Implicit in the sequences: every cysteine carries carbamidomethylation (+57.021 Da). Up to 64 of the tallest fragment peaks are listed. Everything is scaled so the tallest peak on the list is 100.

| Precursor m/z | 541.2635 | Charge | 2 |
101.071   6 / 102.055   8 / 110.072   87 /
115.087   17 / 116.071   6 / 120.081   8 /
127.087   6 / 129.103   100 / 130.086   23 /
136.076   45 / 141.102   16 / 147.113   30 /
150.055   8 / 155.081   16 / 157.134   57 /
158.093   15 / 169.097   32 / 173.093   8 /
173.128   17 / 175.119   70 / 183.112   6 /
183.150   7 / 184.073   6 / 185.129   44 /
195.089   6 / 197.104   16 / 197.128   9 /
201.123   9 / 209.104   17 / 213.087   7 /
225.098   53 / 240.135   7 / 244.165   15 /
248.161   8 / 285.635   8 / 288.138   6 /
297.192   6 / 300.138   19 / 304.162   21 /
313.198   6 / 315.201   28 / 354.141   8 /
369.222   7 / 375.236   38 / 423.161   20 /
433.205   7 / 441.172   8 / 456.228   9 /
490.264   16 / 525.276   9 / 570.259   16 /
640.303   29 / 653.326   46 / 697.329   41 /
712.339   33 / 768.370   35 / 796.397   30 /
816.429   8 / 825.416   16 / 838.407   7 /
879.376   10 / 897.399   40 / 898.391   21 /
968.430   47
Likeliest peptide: IAEDYDTVR
Certainty: 0.99
Alternative assignments: none in contention
Modifications: none
Molecular formula: C46H72N12O18
Matched intensity: 31%
Bond coverage: 6 of 8
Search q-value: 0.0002
Organism: Neurospora crassa
Fragment ions:
102.055 → immonium E
136.076 → immonium Y
157.134 → a2
158.093 → y1-NH3
175.119 → y1
185.129 → b2
375.236 → y3
490.264 → y4
653.326 → y5
897.399 → y7
968.430 → y8

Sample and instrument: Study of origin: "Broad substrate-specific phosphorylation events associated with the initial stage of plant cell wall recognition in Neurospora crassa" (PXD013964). The analysed material came from Neurospora crassa. Sample conditions: strain: FGSC 2489; genotype: wild type; medium: Vogel's salts, pre-grown on 2% sucrose; treatment: D-galacturonic acid + L-rhamnose; dose: 1 mM each; time: 2 minute. The proteins had been digested by trypsin. The instrument was Q Exactive.